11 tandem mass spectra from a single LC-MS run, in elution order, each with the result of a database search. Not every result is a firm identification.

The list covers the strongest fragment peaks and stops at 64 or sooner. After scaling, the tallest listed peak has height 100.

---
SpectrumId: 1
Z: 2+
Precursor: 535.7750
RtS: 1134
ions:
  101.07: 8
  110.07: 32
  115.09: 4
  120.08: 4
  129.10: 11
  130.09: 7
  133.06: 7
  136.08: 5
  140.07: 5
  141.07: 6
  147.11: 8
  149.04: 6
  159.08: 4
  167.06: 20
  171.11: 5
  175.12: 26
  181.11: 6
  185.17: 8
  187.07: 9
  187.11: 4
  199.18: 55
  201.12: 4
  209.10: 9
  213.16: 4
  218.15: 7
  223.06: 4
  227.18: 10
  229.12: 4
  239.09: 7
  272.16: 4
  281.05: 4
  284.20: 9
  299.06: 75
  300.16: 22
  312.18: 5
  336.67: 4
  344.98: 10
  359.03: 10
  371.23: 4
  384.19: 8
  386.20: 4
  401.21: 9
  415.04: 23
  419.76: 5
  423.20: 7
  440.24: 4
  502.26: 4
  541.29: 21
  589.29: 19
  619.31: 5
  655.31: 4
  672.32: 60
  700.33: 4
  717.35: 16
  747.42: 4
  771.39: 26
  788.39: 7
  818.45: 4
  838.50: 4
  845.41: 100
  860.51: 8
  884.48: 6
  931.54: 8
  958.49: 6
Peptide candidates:
1) ADLVMTQHR 99%
Calculated monoisotopic mass: 1069.5339 Da
Measured neutral mass: 1069.535 Da
Residues whose order the peaks leave open: A1-D2
Peak assignments:
101.07 Imm-Q
110.07 Imm-H
159.08 a2
175.12 y1
187.07 b2
272.16 a3
300.16 b3
312.18 y2
336.67 y5 2+
386.20 y6 2+
440.24 y3
541.29 y4
672.32 y5
771.39 y6
884.48 y7
Probably mixed in: LIGAQSTPER/2 at m/z 536.29, with b2 227.18, b3 284.20, y3 401.21, y4 502.26, y5 589.29, y6 717.35, y7 788.39, y8 845.41

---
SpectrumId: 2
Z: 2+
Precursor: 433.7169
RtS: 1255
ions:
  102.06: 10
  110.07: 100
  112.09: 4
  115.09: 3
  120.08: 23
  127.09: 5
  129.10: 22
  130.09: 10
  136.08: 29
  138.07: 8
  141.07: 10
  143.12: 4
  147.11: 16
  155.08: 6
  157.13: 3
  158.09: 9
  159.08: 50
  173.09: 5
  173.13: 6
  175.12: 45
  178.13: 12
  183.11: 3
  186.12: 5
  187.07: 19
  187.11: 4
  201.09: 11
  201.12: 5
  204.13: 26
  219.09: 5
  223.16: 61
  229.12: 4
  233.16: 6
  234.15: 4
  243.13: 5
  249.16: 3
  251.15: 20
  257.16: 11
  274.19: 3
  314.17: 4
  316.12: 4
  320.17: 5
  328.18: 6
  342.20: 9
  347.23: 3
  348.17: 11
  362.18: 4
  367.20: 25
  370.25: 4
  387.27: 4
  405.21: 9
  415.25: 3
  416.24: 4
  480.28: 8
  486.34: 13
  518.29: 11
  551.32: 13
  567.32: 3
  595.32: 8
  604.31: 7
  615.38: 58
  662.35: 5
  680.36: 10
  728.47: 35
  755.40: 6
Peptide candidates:
1) DAEALYGK 99%
Calculated monoisotopic mass: 865.4181 Da
Measured neutral mass: 865.419 Da
Residues whose order the peaks leave open: D1-A2
Peak assignments:
102.06 Imm-E
129.10 y1-H2O
130.09 y1-NH3
136.08 Imm-Y
147.11 y1
159.08 a2
186.12 y2-H2O
187.07 b2
187.11 y2-NH3
204.13 y2
314.17 EAL internal
316.12 b3
367.20 y3
480.28 y4
551.32 y5
662.35 y6-H2O
680.36 y6
Probably mixed in: HIEVIVR/2 at m/z 433.27, with y1 175.12, b2 251.15, y2 274.19, y3 387.27, y4 486.34, y5 615.38, y6 728.47

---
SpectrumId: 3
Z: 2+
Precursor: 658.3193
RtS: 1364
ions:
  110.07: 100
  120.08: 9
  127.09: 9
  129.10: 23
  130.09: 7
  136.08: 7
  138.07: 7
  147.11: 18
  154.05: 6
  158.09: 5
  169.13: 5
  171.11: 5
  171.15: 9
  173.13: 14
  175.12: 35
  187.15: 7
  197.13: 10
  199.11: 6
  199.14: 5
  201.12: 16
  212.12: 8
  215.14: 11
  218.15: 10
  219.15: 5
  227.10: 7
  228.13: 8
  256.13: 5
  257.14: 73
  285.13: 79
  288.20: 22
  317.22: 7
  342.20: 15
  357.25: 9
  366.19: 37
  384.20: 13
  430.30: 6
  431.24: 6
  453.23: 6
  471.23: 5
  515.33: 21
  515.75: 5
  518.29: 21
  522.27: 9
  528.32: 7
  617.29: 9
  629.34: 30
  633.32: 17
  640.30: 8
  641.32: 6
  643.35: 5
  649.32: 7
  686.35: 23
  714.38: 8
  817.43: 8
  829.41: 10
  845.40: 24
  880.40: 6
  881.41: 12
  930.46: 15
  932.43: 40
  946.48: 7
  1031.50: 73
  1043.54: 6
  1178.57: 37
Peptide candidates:
1) HFVSPDDTEIR 99%
Calculated monoisotopic mass: 1314.6204 Da
Measured neutral mass: 1314.624 Da
Residues whose order the peaks leave open: P5-D6, T8-E9
Peak assignments:
110.07 Imm-H
120.08 Imm-F
158.09 y1-NH3
175.12 y1
257.14 a2
285.13 b2
288.20 y2
366.19 b3-H2O
384.20 b3
453.23 b4-H2O
471.23 b4
518.29 y4
633.32 y5
845.40 y7
932.43 y8
1031.50 y9
1178.57 y10

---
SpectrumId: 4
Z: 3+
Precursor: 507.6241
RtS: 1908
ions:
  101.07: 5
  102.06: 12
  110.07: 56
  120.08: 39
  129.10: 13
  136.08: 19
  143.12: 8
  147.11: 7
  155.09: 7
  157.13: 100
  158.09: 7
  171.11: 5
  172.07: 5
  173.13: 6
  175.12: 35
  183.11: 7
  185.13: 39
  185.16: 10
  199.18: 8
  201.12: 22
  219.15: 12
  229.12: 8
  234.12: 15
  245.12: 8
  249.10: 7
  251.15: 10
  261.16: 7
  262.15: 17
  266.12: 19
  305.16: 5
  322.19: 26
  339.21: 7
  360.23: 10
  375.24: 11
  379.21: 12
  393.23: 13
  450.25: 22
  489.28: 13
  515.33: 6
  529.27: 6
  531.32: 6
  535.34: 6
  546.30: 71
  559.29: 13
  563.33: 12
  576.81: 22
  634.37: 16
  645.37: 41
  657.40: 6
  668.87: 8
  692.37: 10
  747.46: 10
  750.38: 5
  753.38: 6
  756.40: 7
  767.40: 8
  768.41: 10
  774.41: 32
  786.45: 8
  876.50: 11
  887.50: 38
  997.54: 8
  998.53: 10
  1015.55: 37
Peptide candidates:
1) ALALHQIEVGNISR 99%
Calculated monoisotopic mass: 1519.8471 Da
Measured neutral mass: 1519.850 Da
Residues whose order the peaks leave open: A1-L2, A3-L4
Peak assignments:
101.07 Imm-Q
102.06 Imm-E
110.07 Imm-H
157.13 a2
158.09 y1-NH3
172.07 GN internal
173.13 IS-CO internal
175.12 y1
183.11 IS-H2O internal
185.13 b2
201.12 IS internal
229.12 EV internal
245.12 y2-NH3
251.15 LH internal
262.15 y2
266.12 HQ internal
322.19 ALH internal
375.24 y3
379.21 LHQ internal
450.25 ALHQ internal
489.28 y4
529.27 y5-NH3
546.30 y5
576.81 y10 2+
634.37 b6
645.37 y6
668.87 y12 2+
747.46 b7
756.40 y7-H2O
774.41 y7
876.50 b8
887.50 y8
997.54 y9-H2O
998.53 y9-NH3
1015.55 y9

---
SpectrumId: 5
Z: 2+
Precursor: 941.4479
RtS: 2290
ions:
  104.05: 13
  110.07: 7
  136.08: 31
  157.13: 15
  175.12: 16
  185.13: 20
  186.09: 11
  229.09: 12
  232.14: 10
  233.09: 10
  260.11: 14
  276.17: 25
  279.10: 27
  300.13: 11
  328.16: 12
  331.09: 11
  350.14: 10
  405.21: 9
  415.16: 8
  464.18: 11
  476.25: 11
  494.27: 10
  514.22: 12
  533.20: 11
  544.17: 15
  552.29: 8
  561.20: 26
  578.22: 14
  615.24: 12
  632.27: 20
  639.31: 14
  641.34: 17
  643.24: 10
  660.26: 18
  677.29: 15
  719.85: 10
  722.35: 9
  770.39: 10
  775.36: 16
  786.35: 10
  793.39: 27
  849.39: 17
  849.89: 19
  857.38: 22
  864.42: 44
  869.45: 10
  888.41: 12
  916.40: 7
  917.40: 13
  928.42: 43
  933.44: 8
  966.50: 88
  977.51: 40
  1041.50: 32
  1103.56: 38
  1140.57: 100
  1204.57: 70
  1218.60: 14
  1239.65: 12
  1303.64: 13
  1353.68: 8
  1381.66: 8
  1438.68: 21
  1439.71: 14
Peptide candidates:
1) ALMQGYDHPVEFYVGR 90%
Calculated monoisotopic mass: 1880.8880 Da
Measured neutral mass: 1880.881 Da
Residues whose order the peaks leave open: A1-L2, M3-Q4, Y13-V14
Peak assignments:
104.05 Imm-M
110.07 Imm-H
136.08 Imm-Y
157.13 a2
175.12 y1
185.13 b2
232.14 y2
494.27 y4
552.29 y9 2+
641.34 y5
719.85 y12 2+
770.39 y6
775.36 y13-NH3 2+
849.39 y14 2+
849.89 y14 2+ isotope
869.45 y7
888.41 a8
916.40 b8
966.50 y8
1103.56 y9
1218.60 y10
1381.66 y11
1438.68 y12
Probably mixed in: YDANNVYLAAM[Oxidation]YAETR/2 at m/z 940.93, with y2 276.17, b2 279.10, b3 350.14, y3 405.21, b4 464.18, y4 476.25, b5 578.22, y5 639.31, b6 677.29, y6 786.35, y7 857.38, y8 928.42, y9 1041.50, y10 1204.57, y11 1303.64

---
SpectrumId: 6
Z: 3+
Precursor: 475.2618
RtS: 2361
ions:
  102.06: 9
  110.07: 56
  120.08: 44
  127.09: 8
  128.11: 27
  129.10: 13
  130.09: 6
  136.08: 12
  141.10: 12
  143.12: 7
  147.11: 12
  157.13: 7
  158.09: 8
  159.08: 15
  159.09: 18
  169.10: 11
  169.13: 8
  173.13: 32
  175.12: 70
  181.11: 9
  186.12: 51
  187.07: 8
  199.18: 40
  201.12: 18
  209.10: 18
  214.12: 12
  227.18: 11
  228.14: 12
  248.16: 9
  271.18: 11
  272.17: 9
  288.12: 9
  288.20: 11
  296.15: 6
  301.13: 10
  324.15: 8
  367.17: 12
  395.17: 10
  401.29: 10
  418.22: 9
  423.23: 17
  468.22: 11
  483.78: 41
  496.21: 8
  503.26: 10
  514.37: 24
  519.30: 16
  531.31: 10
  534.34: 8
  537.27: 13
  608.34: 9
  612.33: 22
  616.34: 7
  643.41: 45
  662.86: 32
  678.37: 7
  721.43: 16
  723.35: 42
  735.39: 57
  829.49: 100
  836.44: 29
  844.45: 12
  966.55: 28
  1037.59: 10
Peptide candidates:
1) VTGEAHWEILLR 99%
Calculated monoisotopic mass: 1422.7619 Da
Measured neutral mass: 1422.764 Da
Residues whose order the peaks leave open: G3-E4
Peak assignments:
102.06 Imm-E
110.07 Imm-H
158.09 y1-NH3
159.08 TG internal
159.09 Imm-W
173.13 a2
175.12 y1
181.11 AH-CO internal
187.07 GE internal
199.18 IL-CO internal
201.12 b2
209.10 AH internal
227.18 IL internal
271.18 y2-NH3
288.12 TGE internal
288.20 y2
296.15 HW-CO internal
324.15 HW internal
395.17 GEAH internal
401.29 y3
483.78 y7 2+
514.37 y4
519.30 y8 2+
612.33 y10 2+
643.41 y5
662.86 y11 2+
829.49 y6
966.55 y7
1037.59 y8
Probably mixed in: NVGFIGWR/2 at m/z 474.76, with b2 214.12, y3 418.22, y4 531.31, y5 678.37, y6 735.39

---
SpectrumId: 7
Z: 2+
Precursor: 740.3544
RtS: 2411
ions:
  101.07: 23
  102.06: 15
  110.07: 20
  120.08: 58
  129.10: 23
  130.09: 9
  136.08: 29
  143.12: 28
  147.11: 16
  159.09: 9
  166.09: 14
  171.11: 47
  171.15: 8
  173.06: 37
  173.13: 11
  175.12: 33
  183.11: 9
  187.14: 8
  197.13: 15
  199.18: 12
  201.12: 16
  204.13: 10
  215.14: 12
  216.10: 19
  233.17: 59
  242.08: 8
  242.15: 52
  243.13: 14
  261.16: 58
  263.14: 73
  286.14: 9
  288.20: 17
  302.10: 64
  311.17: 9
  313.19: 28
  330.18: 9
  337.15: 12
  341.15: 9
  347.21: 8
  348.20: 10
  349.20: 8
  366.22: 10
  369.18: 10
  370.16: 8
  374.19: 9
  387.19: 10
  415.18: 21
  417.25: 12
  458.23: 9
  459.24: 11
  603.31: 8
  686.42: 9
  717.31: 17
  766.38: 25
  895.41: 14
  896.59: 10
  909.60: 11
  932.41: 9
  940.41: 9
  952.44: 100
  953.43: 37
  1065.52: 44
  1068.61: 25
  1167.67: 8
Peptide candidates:
1) GDELLGEYADEIR 99%
Calculated monoisotopic mass: 1478.6889 Da
Measured neutral mass: 1478.694 Da
Residues whose order the peaks leave open: G1-D2, A9-D10
Peak assignments:
102.06 Imm-E
136.08 Imm-Y
173.06 b2
175.12 y1
288.20 y2
302.10 b3
387.19 a4
415.18 b4
417.25 y3
603.31 y5
766.38 y6
895.41 y7
952.44 y8
1065.52 y9

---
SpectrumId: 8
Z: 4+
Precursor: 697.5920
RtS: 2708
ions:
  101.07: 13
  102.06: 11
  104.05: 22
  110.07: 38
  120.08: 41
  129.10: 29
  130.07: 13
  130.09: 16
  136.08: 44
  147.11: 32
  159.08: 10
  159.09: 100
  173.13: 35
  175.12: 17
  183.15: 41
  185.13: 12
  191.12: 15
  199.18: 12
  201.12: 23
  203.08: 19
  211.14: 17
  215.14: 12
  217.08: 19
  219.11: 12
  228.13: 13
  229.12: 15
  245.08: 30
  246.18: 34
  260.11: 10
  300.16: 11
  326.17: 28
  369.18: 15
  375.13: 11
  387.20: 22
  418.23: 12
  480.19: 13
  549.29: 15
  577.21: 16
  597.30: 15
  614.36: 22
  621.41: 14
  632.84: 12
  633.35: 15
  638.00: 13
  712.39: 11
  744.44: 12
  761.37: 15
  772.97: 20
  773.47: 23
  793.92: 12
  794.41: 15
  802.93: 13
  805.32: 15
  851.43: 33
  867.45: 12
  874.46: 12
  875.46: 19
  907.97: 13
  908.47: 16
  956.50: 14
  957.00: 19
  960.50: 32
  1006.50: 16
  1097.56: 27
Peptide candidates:
1) MAMQDLDAPIDYINVHGTSTPVGDVK 99%
Calculated monoisotopic mass: 2786.3255 Da
Measured neutral mass: 2786.339 Da
Residues whose order the peaks leave open: M1-A2, M3-D5, L6-D7, I13-V15, G17-T20, P21-V22, G23-D24
Peak assignments:
101.07 Imm-Q
104.05 Imm-M
110.07 Imm-H
129.10 y1-H2O
130.09 y1-NH3
136.08 Imm-Y
147.11 y1
203.08 b2
246.18 y2
300.16 LDA internal
326.17 PID internal
369.18 PVGD internal
375.13 MQD internal
418.23 y4
549.29 y11 2+
577.21 b5
614.36 y6
638.00 y18 3+
712.39 y14 2+
793.92 y15 2+
794.41 y15 2+ isotope
805.32 b7
851.43 y16 2+
907.97 y17 2+
956.50 y18 2+
957.00 y18 2+ isotope
960.50 y10
1097.56 y11

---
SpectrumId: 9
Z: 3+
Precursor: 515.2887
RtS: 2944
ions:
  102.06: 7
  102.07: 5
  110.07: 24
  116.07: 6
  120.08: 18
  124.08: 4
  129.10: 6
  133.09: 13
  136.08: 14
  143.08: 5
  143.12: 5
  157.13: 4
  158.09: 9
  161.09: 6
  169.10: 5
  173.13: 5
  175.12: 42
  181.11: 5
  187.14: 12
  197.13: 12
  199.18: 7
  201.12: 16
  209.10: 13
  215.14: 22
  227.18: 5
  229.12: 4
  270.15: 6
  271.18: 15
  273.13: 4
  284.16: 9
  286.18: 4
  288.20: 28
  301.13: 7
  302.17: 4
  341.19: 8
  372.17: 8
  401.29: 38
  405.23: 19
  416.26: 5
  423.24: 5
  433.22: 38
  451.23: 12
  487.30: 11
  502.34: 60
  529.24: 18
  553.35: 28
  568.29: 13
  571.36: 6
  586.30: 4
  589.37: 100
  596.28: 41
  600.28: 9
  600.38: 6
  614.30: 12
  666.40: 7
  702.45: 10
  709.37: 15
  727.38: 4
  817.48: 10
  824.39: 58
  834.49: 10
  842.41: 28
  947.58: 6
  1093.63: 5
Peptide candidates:
1) ELAHYLDISTLLR 99%
Calculated monoisotopic mass: 1542.8406 Da
Measured neutral mass: 1542.844 Da
Residues whose order the peaks leave open: E1-H4
Peak assignments:
102.06 a1
110.07 Imm-H
136.08 Imm-Y
158.09 y1-NH3
173.13 IS-CO internal
175.12 y1
181.11 AH-CO internal
199.18 LL-CO internal
201.12 IS internal
209.10 AH internal
215.14 a2
227.18 LL internal
229.12 LD internal
271.18 y2-NH3
273.13 HY-CO internal
284.16 IST-H2O internal
286.18 y5-H2O 2+
288.20 y2
301.13 HY internal
302.17 IST internal
372.17 AHY internal
401.29 y3
423.24 a4
433.22 b4-H2O
451.23 b4
502.34 y4
529.24 HYLD internal
571.36 y5-H2O
586.30 a5
589.37 y5
596.28 b5-H2O
614.30 b5
702.45 y6
709.37 b6-H2O
727.38 b6
817.48 y7
824.39 b7-H2O
842.41 b7
1093.63 y9

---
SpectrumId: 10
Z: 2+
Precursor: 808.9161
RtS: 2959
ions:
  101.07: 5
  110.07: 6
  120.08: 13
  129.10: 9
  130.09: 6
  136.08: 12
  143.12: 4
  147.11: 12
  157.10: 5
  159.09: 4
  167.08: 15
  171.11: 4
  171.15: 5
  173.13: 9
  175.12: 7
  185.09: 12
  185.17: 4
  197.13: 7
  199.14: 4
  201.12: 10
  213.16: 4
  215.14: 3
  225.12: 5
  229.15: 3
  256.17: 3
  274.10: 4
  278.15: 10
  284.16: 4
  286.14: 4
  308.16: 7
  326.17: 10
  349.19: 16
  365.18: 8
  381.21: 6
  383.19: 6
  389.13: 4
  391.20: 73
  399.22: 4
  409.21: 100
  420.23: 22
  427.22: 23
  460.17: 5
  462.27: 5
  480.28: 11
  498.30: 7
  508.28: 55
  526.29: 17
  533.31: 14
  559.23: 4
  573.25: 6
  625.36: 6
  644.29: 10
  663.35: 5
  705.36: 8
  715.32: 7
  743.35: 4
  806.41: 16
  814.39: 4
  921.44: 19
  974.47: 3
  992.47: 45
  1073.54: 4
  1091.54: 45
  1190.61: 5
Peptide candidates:
1) [Gln->pyro-Glu]-QLTTVVADTGDIAAMK 65%
2) [Gln->pyro-Glu]-QITTVVADTGDIAAMK 30%
Measured neutral mass: 1615.818 Da
Peak assignments for the first candidate:
101.07 Imm-Q
129.10 y1-H2O
130.09 y1-NH3
143.12 VA-CO internal
147.11 y1
171.11 VA internal
171.15 VV-CO internal
173.13 TV-CO internal
197.13 a2
199.14 VV internal
201.12 TV internal
215.14 LT internal
225.12 b2
256.17 IAA internal
274.10 DTG internal
278.15 y2
286.14 VAD internal
308.16 b3-H2O
326.17 b3
349.19 y3
389.13 DTGD internal
399.22 a4
409.21 b4-H2O
420.23 y4
427.22 b4
498.30 a5
508.28 b5-H2O
526.29 b5
533.31 y5
625.36 b6
705.36 y7
806.41 y8
921.44 y9
992.47 y10
1091.54 y11
1190.61 y12

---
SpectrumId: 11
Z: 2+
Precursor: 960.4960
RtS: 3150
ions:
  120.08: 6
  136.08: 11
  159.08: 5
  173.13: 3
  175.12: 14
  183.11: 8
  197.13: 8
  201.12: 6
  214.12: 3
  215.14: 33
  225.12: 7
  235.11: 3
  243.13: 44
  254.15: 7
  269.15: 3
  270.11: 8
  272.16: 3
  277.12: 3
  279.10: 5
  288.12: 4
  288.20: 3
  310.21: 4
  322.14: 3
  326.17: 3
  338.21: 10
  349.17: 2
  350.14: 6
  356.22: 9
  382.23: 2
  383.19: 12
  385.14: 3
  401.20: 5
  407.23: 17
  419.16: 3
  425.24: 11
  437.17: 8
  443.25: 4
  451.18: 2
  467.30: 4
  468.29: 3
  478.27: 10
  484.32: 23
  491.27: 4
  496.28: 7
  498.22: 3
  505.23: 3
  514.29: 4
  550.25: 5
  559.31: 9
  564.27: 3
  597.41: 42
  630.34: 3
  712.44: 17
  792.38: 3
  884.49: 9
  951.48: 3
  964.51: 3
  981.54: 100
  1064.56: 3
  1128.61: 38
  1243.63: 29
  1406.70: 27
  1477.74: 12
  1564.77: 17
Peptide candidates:
1) ELLSAYDFPGDDLPVIR 99%
Calculated monoisotopic mass: 1918.9676 Da
Measured neutral mass: 1918.977 Da
Residues whose order the peaks leave open: E1-L2, G10-D11, P14-V15
Peak assignments:
120.08 Imm-F
136.08 Imm-Y
159.08 SA internal
173.13 LS-CO internal
175.12 y1
183.11 LS-H2O internal
197.13 PV internal
201.12 LS internal
215.14 a2
225.12 b2-H2O
235.11 AY internal
243.13 b2
254.15 LSA-H2O internal
270.11 PGD internal
272.16 LSA internal
279.10 YD internal
288.20 y2
310.21 LPV internal
322.14 SAY internal
326.17 DLP internal
338.21 b3-H2O
350.14 AYD internal
356.22 b3
385.14 PGDD internal
425.24 b4-H2O
437.17 SAYD internal
443.25 b4
467.30 y4-NH3
484.32 y4
491.27 y9 2+
496.28 b5-H2O
498.22 PGDDL internal
514.29 b5
597.41 y5
712.44 y6
792.38 b7
884.49 y8
951.48 precursor-H2O 2+
964.51 y9-NH3
981.54 y9
1128.61 y10
1243.63 y11
1406.70 y12
1477.74 y13
1564.77 y14

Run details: Protein cleavage by trypsin. MS used: Q Exactive.